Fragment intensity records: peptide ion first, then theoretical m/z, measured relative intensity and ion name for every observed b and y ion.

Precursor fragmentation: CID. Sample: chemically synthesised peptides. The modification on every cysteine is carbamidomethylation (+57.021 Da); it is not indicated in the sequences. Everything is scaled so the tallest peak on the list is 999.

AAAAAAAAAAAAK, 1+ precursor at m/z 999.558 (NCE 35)
285.156  10 (b4)
356.193  90 (b5)
360.224  40 (y4)
427.230  220 (b6)
431.261  80 (y5)
498.267  509 (b7)
502.298  60 (y6)
569.304  759 (b8)
573.336  60 (y7)
640.341  999 (b9)
644.373  50 (y8)
711.378  969 (b10)
715.410  40 (y9)
782.416  599 (b11)
786.447  40 (y10)
853.453  170 (b12)
857.484  40 (y11)

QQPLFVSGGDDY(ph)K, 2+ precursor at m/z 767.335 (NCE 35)
257.124  60 (b2)
390.142  110 (y2)
460.673  20 (y8^2)
467.261  20 (b4)
505.169  90 (y3)
590.750  20 (y10^2)
614.330  50 (b5)
620.196  130 (y4)
639.276  879 (y11^2)
677.218  80 (y5)
703.305  90 (y12^2)
713.398  160 (b6)
734.239  380 (y6)
800.430  30 (b7)
821.271  999 (y7)
914.473  60 (b9)
920.340  649 (y8)
1029.500  40 (b10)
1067.408  380 (y9)
1144.527  70 (b11)
1180.492  20 (y10)
1277.545  539 (y11)
1387.557  50 (b12)

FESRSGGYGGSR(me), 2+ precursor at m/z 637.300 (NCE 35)
189.135  10 (y1)
277.118  20 (b2)
390.210  20 (y4)
455.728  10 (y9^2)
471.209  20 (b9^2)
499.244  999 (y10^2)
520.251  40 (b4)
543.236  10 (b11^2)
553.273  20 (y5)
563.765  10 (y11^2)
607.283  20 (b5)
610.294  40 (y6)
667.316  40 (y7)
721.326  10 (b7)
754.348  130 (y8)
884.390  10 (b8)
941.411  20 (b9)
998.433  20 (b10)
1085.465  30 (b11)

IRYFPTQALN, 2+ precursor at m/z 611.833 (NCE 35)
246.145  80 (y2)
270.192  30 (b2)
317.182  70 (y3)
433.256  30 (b3)
445.241  60 (y4)
453.745  40 (b7^2)
489.264  639 (b8^2)
546.288  999 (y5)
555.291  30 (y9^2)
580.324  370 (b4)
643.341  310 (y6)
677.377  20 (b5)
778.425  40 (b6)
790.409  20 (y7)
906.483  120 (b7)
953.473  50 (y8)
977.520  260 (b8)
1090.604  250 (b9)

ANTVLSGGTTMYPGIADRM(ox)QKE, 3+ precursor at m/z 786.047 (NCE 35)
287.135  20 (b3)
354.179  20 (y5^2)
386.203  40 (b4)
499.287  50 (b5)
551.249  20 (y4)
580.790  50 (y10^2)
586.320  50 (b6)
643.341  30 (b7)
662.322  50 (y11^2)
700.362  40 (b8)
707.350  40 (y5)
727.842  70 (y12^2)
778.366  50 (y13^2)
801.410  10 (b9)
822.377  20 (y6)
828.890  90 (y14^2)
857.400  250 (y15^2)
885.911  579 (y16^2)
893.415  60 (y7)
902.458  20 (b10)
903.446  30 (b18^2)
929.427  909 (y17^2)
976.964  80 (b19^2)
985.969  999 (y18^2)
1006.499  20 (y8)
1033.498  20 (b11)
1035.503  240 (y19^2)
1040.993  30 (b20^2)
1086.027  100 (y20^2)
1105.041  60 (b21^2)

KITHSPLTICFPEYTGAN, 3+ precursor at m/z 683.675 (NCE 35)
362.167  20 (y4)
389.235  20 (b7^2)
439.758  20 (b8^2)
496.300  60 (b9^2)
525.230  20 (y5)
567.325  10 (b5)
576.316  50 (b10^2)
649.850  80 (b11^2)
751.326  50 (y7)
762.898  40 (b13^2)
844.429  180 (b14^2)
894.953  200 (b15^2)
898.394  30 (y8)
923.464  190 (b16^2)
958.982  999 (b17^2)
960.962  20 (y17^2)
1058.425  20 (y9)

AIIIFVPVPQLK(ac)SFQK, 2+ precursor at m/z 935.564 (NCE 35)
298.213  20 (b3)
411.297  30 (b4)
509.272  50 (y4)
558.365  130 (b5)
558.824  50 (y9^2)
607.351  30 (y10^2)
657.433  420 (b6)
679.377  10 (y5)
730.419  30 (y12^2)
754.486  10 (b7)
786.961  60 (y13^2)
792.461  20 (y6)
843.503  20 (y14^2)
853.555  100 (b8)
862.511  10 (b15^2)
920.520  20 (y7)
1017.573  200 (y8)
1078.666  20 (b10)
1116.641  20 (y9)
1191.750  10 (b11)
1213.694  999 (y10)
1312.762  110 (y11)
1361.855  40 (b12)
1459.831  40 (y12)

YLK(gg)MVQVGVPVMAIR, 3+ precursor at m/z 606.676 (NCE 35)
277.155  20 (b2)
288.203  20 (y2)
343.705  490 (y6^2)
359.240  30 (y3)
375.204  20 (b5^2)
393.239  20 (y7^2)
421.749  10 (y8^2)
439.234  50 (b6^2)
471.284  40 (y9^2)
488.768  160 (b7^2)
490.281  110 (y4)
517.279  100 (b8^2)
519.293  60 (b3)
535.313  20 (y10^2)
566.813  549 (b9^2)
584.847  50 (y11^2)
589.349  150 (y5)
615.339  10 (b10^2)
650.333  50 (b4)
664.873  20 (b11^2)
686.402  999 (y6)
730.394  20 (b12^2)
749.401  80 (b5)
765.912  30 (b13^2)
771.436  90 (y13^2)
785.470  50 (y7)
822.454  20 (b14^2)
842.492  150 (y8)
877.460  40 (b6)
941.560  40 (y9)
976.528  10 (b7)
1033.550  50 (b8)
1132.618  120 (b9)

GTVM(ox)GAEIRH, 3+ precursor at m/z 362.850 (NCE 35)
156.077  86 (y1)
159.076  100 (b2)
213.135  200 (y3^2)
258.145  43 (b3)
277.656  29 (y4^2)
312.178  43 (y2)
313.174  14 (y5^2)
341.685  228 (y6^2)
405.180  14 (b4)
415.203  385 (y7^2)
425.262  86 (y3)
464.737  999 (y8^2)
515.261  43 (y9^2)
554.305  71 (y4)
682.363  14 (y6)

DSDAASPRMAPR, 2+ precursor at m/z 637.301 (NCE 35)
318.093  20 (b3)
343.209  20 (y3)
389.130  20 (b4)
407.721  40 (y7^2)
443.240  80 (y8^2)
460.167  30 (b5)
478.758  919 (y9^2)
536.272  40 (y10^2)
550.245  20 (b11^2)
579.788  999 (y11^2)
630.350  20 (y5)
814.435  20 (y7)
931.394  30 (b9)

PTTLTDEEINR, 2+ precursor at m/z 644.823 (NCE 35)
199.108  70 (b2)
289.162  90 (y2)
300.155  90 (b3)
402.246  150 (y3)
413.239  130 (b4)
495.249  10 (y8^2)
514.287  100 (b5)
531.289  190 (y4)
545.772  30 (y9^2)
596.296  40 (y10^2)
629.314  200 (b6)
660.331  360 (y5)
758.357  50 (b7)
775.358  549 (y6)
876.406  999 (y7)
887.399  50 (b8)
989.490  310 (y8)
1000.483  40 (b9)
1090.537  569 (y9)
1114.526  20 (b10)
1191.585  110 (y10)

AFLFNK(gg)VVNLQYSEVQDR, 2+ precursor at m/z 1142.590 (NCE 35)
332.197  10 (b3)
418.204  90 (y3)
479.265  10 (b4)
517.273  190 (y4)
593.308  30 (b5)
646.315  100 (y5)
733.348  480 (y6)
835.446  170 (b6)
846.439  50 (y13^2)
896.411  619 (y7)
903.461  110 (y14^2)
934.515  250 (b7)
976.995  80 (y15^2)
1024.469  579 (y8)
1033.583  509 (b8)
1107.071  20 (y17^2)
1251.596  999 (y10)
1260.710  180 (b10)
1350.665  759 (y11)
1388.769  140 (b11)
1449.733  430 (y12)
1551.832  120 (b12)
1638.864  40 (b13)
1691.871  70 (y13)
1767.906  50 (b14)
1805.914  60 (y14)
1866.975  60 (b15)
1995.033  20 (b16)

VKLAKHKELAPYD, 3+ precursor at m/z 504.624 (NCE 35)
228.171  30 (b2)
297.108  30 (y2)
341.255  20 (b3)
394.161  90 (y3)
412.292  10 (b4)
465.198  30 (y4)
467.795  10 (b8^2)
486.743  90 (y8^2)
524.337  50 (b9^2)
540.387  20 (b5)
550.790  10 (y9^2)
559.856  210 (b10^2)
586.309  20 (y10^2)
608.382  90 (b11^2)
642.851  200 (y11^2)
689.914  999 (b12^2)
707.325  50 (y6)